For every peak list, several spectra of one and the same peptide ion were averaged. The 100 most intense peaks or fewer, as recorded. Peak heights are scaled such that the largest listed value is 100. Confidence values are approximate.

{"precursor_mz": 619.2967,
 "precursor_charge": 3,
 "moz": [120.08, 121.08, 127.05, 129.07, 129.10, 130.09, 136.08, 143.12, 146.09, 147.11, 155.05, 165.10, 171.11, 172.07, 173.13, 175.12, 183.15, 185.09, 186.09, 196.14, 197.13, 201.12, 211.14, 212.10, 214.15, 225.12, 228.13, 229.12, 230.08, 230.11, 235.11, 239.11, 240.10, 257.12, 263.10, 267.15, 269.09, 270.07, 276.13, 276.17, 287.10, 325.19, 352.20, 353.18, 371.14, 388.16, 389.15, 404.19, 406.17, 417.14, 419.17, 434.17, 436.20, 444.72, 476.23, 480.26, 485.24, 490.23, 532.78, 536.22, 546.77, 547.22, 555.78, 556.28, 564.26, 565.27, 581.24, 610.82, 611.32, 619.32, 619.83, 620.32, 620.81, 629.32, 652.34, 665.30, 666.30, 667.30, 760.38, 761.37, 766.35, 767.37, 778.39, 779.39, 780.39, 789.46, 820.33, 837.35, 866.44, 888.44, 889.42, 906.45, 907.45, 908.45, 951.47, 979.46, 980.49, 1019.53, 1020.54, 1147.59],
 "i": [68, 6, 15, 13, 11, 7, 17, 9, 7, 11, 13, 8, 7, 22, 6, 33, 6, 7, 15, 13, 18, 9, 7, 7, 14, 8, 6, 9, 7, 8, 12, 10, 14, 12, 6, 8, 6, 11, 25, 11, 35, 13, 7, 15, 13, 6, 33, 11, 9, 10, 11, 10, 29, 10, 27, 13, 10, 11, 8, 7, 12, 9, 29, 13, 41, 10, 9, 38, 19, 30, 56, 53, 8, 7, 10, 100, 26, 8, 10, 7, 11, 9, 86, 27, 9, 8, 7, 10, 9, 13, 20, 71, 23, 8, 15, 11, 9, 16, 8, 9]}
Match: GNDFFQQIQLTQC[Carbamidomethyl]TR (confidence 99%)
Mods: carbamidomethylation on C13 | Calculated monoisotopic mass: 1854.8683 Da | Share of listed intensity explained: 54% | Protein match: Fumarate hydratase class I, aerobic (fumA, P0AC33) | Protein positions: 531-545 | Taxon: Escherichia coli | Residues whose order the peaks leave open: G1-N2
Fragment ions: 120.08 is immonium F; 121.08 is immonium F iso1; 155.05 is b2-17; 172.07 is b2; 175.12 is y1; 212.10 is int. TQ-18; 230.08 is int. ND; 230.11 is int. TQ; 235.11 is int. DF-28; 257.12 is int. QQ; 263.10 is int. DF; 269.09 is b3-18; 270.07 is b3-17; 276.13 is int. FQ; 276.17 is y2; 287.10 is b3; 404.19 is int. FQQ; 406.17 is a4; 417.14 is b4-17; 419.17 is y3-17; 434.17 is b4; 436.20 is y3; 444.72 is y7-18^2; 547.22 is y4-17; 564.26 is y4; 565.27 is y4 iso1; 581.24 is b5; 629.32 is y10-18^2; 665.30 is y5; 666.30 is y5 iso1; 667.30 is y5 iso2; 760.38 is y6-18; 778.39 is y6; 779.39 is y6 iso1; 780.39 is y6 iso2; 820.33 is b7-17; 837.35 is b7; 888.44 is y7-18; 889.42 is y7-17; 906.45 is y7; 907.45 is y7 iso1; 908.45 is y7 iso2; 1019.53 is y8; 1020.54 is y8 iso1; 1147.59 is y9

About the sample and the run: The sample was obtained from Escherichia coli. Fragmentation by HCD.